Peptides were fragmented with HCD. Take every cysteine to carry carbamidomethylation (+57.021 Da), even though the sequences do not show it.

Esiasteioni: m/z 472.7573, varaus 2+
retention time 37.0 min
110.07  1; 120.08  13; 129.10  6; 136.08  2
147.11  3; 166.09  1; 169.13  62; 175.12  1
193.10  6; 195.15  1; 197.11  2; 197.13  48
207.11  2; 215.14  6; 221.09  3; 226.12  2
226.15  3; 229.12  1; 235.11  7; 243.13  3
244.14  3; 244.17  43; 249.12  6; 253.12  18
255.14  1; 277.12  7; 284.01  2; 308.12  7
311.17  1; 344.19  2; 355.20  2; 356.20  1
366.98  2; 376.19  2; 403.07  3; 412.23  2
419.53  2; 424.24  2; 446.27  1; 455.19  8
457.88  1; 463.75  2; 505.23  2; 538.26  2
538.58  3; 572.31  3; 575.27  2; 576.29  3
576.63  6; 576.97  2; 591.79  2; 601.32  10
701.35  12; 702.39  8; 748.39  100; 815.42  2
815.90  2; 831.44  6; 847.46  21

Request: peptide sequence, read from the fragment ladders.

The precursor ion (m/z 472.7573, charge 2+) has a neutral mass of 943.500 Da.

y series (read from the C-terminus; start 19.018, water plus a proton):
y1 147.11: +128.09 = K
y2 244.17: +97.06 = P
y ion 601.32: +357.15 = a gap, left open
y ion 748.39: +147.07 = F
y ion 847.46: +99.07 = V
Subtract the last y ion from the whole peptide (MH+): 97.05 = P

b ions: N-terminus first, starting mass one proton (1.007):
b2 197.13: +196.12 = a gap consistent with P + V
b3 344.19: +147.06 = F
b5 572.31: +228.12 = a gap consistent with D + L/I, or E + V
b6 701.35: +129.04 = E
Spacing between the final b ion and MH+ minus water: 225.15 = a gap consistent with K + P

Together the steps give PVF(228.12 Da)EPK, with each open stretch written as its mass.

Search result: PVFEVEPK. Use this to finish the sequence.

EV weighs 228.111, for the gap of 228.12.
Total: 943.501 Da calculated, 943.500 Da from the precursor.

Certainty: 99%
Fragment ions: 147.11 [y1]; 244.17 [y2]; 601.32 [y5]; 748.39 [y6]; 847.46 [y7]; 197.13 [b2]; 344.19 [b3]; 572.31 [b5]; 701.35 [b6]; 129.10 [y1-H2O]; 226.15 [y2-H2O]; 355.20 [y3-H2O]; 169.13 [a2]; 463.75 [parent-H2O^2]; 229.12 [int(EV)]; 249.12 [int(FE-CO)]; 277.12 [int(FE)]; 376.19 [int(VFE)]; 505.23 [int(FEVE)]; 120.08 [F immonium]